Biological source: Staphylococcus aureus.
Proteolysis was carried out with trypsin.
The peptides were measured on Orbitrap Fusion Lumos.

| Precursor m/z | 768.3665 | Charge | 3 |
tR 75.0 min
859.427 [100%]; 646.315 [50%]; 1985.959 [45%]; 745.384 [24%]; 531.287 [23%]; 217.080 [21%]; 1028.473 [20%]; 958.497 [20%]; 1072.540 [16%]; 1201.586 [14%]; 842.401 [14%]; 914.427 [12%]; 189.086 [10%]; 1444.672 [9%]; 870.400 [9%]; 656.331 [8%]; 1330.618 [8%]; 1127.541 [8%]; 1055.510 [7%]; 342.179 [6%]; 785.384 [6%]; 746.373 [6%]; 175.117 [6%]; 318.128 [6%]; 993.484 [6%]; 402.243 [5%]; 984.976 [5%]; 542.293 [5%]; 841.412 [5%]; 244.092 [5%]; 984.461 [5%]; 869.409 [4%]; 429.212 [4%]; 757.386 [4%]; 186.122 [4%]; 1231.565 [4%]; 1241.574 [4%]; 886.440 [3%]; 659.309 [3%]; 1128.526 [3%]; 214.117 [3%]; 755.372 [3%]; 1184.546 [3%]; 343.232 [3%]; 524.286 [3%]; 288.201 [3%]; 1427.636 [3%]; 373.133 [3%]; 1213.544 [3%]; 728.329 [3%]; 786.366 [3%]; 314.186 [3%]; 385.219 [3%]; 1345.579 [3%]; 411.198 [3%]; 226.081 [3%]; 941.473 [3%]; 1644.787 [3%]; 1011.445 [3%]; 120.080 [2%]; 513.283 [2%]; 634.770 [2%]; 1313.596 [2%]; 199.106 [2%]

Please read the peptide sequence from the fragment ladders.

The neutral mass is 2302.078 Da for the 3+ precursor at m/z 768.3665.

y series, C-terminal end first, starting from the mass of water plus a proton (19.018):
y1 175.117: +156.099 = R
y2 288.201: +113.084 = L/I
y3 402.243: +114.042 = N
y4 531.287: +129.044 = E
y5 646.315: +115.028 = D
y6 745.384: +99.069 = V
y8 958.497: +213.113 = a gap that fits G + R, or N + V (order open)
y9 1072.540: +114.043 = N
y10 1201.586: +129.046 = E
y11 1330.618: +129.032 = E
y? 1644.787: +314.169 = a gap that fits K + W (order open)
y? 1985.959: +341.172 = a gap of unknown composition
Going from the last y ion to the whole peptide (MH+): 317.13 = a gap that fits M + W (order open)

b ions: N-terminus first, starting mass one proton (1.007):
b2 217.080: +216.073 = a gap that fits D + T, or E + S (order open)
b3 318.128: +101.048 = T
b? 659.309: +341.181 = a gap of unknown composition
b? 859.427: +200.118 = a gap that fits L/I + S, or T + V (order open)
b? 1231.565: +372.138 = a gap of unknown composition
b? 1444.672: +213.107 = a gap that fits G + R, or N + V (order open)

Joining the ladders at b 859.427 and y 1330.618: 114.05 = N
Joining the ladders at b 1444.672 and y 958.497: 99.08 = V
Joining the ladders at b 1444.672 and y 745.384: 114.04 = N

Partial sequence: [gap 216.073]T[gap 341.181][gap 200.118]NEENVNVDENLR. Mass does not tell L from I, so L stands for either.

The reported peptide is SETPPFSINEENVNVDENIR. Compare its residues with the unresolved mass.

216.073 = SE (calculated 216.075)
341.181 = PPF (calculated 341.174)
200.118 = SI (calculated 200.116)
Whole peptide: calculated 2302.071 Da, measured 2302.078.

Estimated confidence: 0.99
Matched peaks: [(120.080, "imm. F"), (175.117, "y1"), (186.122, "internal NV-CO"), (189.086, "a2"), (199.106, "internal TP"), (214.117, "internal NV"), (217.080, "b2"), (226.081, "internal NE-H2O"), (244.092, "internal NE"), (288.201, "y2"), (318.128, "b3"), (342.179, "internal PPF"), (373.133, "internal NEE"), (385.219, "y3-NH3"), (402.243, "y3"), (429.212, "internal PPFS"), (513.283, "y4-H2O"), (531.287, "y4"), (646.315, "y5"), (659.309, "b6"), (728.329, "b7-H2O"), (745.384, "y6"), (841.412, "b8-H2O"), (842.401, "y7-NH3"), (859.427, "b8"), (941.473, "y8-NH3"), (958.497, "y8"), (984.461, "y17-H2O++"), (984.976, "y17-NH3++"), (993.484, "y17++"), (1055.510, "y9-NH3"), (1072.540, "y9"), (1184.546, "y10-NH3"), (1201.586, "y10"), (1213.544, "b11-H2O"), (1231.565, "b11"), (1313.596, "y11-NH3"), (1330.618, "y11"), (1345.579, "b12"), (1427.636, "b13-NH3"), (1444.672, "b13"), (1644.787, "y14"), (1985.959, "y17")]